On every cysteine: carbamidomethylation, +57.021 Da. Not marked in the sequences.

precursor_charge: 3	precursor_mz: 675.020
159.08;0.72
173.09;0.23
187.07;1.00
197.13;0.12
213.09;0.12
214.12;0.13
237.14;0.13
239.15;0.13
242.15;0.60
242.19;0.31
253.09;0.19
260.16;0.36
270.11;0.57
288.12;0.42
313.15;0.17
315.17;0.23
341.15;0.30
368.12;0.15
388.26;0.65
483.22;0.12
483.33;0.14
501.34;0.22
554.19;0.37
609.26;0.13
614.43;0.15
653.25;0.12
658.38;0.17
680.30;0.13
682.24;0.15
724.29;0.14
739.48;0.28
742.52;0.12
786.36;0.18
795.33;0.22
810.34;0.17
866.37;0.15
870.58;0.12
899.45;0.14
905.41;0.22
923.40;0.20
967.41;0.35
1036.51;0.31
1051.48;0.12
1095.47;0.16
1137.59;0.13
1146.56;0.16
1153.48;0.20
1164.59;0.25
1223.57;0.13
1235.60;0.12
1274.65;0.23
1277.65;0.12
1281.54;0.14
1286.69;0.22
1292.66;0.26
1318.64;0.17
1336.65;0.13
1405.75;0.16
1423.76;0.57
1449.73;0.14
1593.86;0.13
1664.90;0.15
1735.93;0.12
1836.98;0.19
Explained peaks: [(159.08, "a2"), (173.09, "internal TA"), (187.07, "b2"), (214.12, "internal AAA"), (237.14, "internal VH"), (242.15, "y2-18"), (242.19, "internal KI"), (253.09, "internal HD"), (260.16, "y2"), (270.11, "b3-18"), (288.12, "b3"), (315.17, "internal TAAA"), (341.15, "b4-18"), (368.12, "internal HDD"), (388.26, "y3"), (483.22, "b6-18"), (483.33, "y4-18"), (501.34, "y4"), (614.43, "y5"), (742.52, "y6"), (870.58, "y7"), (967.41, "b10"), (1153.48, "b12"), (1281.54, "b13"), (1286.69, "y11"), (1405.75, "y12-18"), (1423.76, "y12"), (1593.86, "y14"), (1664.90, "y15"), (1735.93, "y16"), (1836.98, "y17")]
Candidates:
1. GETAAAVHDDADQKIIKQL | 0.99
Modifications: none
Calculated monoisotopic mass: 2022.0382 Da
Intensity explained: 61%
Bonds covered: 13 of 18
Protein: Lupus La protein (ssb-1, O01806)
Protein's organism: Caenorhabditis elegans
Neutral mass: 2022.038 Da
Order not shown by the fragments: G1-E2, A6-V7, A11-D12, Q18-L19

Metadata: Source organism: Caenorhabditis elegans. The sample: strain: syp-4::ha(ie29); gfp::cosa-1(meIs8); genotype: HA-tagged SYP-4, GFP-tagged COSA-1; material: meiotic nuclei from germline; time: young adult (48 hours after L1); medium: peptone-enriched nematode growth medium with E. coli OP50; treatment: bait: anti-HA antibody (SYP-4::HA); extract: anti-HA immunoprecipitation, in-gel digestion. The digesting enzyme was chymotrypsin.